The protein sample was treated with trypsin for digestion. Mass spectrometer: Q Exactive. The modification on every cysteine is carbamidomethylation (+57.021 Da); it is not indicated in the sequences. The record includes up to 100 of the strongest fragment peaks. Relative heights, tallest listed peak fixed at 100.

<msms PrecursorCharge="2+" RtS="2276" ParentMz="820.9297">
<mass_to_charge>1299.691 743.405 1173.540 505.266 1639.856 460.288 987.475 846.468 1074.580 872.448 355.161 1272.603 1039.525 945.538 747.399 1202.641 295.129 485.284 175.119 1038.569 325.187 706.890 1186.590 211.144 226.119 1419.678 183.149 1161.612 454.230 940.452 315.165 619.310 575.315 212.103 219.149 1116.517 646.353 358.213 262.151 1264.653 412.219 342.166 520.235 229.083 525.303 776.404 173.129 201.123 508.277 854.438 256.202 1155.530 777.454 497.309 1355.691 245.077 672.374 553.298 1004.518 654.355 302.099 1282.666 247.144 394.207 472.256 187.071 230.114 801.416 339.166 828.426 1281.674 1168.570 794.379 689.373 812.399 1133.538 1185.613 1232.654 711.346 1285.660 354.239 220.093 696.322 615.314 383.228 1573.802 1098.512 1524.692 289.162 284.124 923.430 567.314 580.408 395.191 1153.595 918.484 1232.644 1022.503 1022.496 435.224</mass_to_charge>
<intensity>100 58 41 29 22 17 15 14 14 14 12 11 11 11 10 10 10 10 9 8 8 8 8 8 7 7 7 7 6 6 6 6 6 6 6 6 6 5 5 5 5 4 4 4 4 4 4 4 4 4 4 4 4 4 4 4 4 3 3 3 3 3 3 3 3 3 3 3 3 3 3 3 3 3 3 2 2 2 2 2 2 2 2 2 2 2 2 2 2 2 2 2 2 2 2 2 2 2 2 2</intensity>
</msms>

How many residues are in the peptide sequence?
14 residues.

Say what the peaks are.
[(175.119, "y1"), (262.151, "y2"), (520.235, "y4"), (747.399, "y6"), (846.468, "y7"), (945.538, "y8"), (1074.580, "y9"), (1202.641, "y10"), (1299.691, "y11"), (706.890, "y12 2+"), (229.083, "b2"), (342.166, "b3"), (696.322, "b6"), (1185.613, "y10-NH3"), (1281.674, "y11-H2O"), (1282.666, "y11-NH3"), (1232.654, "b11-H2O"), (355.161, "int(PQE)"), (454.230, "int(DLPQ)"), (553.298, "int(PQEVV)")]

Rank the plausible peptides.
(ac)-ADLPQEVVVKEESR
How sure: very high, 99%
Not ruled out: n/a

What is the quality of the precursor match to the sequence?
The theoretical value, m/z 820.9281, yields a relative error of +1.9 ppm.

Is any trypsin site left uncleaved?
1 missed, following K10.

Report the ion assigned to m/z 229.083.
mz=229.083; ion=b2; description=the first 2 residues (AD), charge 1+

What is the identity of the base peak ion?
m/z 1299.691, ion y11, the last 11 residues (PQEVVVKEESR), charge 1+.